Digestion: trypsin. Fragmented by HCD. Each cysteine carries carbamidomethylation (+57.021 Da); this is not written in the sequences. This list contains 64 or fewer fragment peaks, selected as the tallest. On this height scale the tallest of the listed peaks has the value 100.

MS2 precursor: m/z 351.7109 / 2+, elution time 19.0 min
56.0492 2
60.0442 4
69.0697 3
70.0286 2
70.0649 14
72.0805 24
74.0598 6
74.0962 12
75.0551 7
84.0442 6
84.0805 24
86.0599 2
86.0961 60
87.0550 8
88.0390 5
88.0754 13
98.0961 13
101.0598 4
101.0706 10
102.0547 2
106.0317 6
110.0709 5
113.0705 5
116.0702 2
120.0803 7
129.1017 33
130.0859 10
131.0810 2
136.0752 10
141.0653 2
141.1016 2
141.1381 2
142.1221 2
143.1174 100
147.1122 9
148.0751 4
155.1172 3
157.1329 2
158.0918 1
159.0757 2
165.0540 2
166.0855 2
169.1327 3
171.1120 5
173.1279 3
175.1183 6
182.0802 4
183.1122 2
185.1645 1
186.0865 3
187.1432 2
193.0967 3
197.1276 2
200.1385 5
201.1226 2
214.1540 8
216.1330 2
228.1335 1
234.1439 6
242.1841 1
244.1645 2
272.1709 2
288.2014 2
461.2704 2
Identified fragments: 147.1122 (y1 +K); 461.2704 (y4 +NSL); 171.1120 (b2 +AV); 129.1017 (y1-H2O); 130.0859 (y1-NH3); 242.1841 (y2-H2O); 143.1174 (a2); 214.1540 (a3); 158.0918 (internal AN-CO); 173.1279 (internal SL-CO); 183.1122 (internal SL-H2O); 186.0865 (internal AN); 201.1226 (internal SL); 60.0442 (Imm-S); 72.0805 (Imm-V); 84.0805 (Imm-K-NH3); 86.0961 (Imm-L/I); 87.0550 (Imm-N)
Peptide: AVANSLK
Reliability: very low
Other candidates: none in contention
Neutral mass: 701.407 Da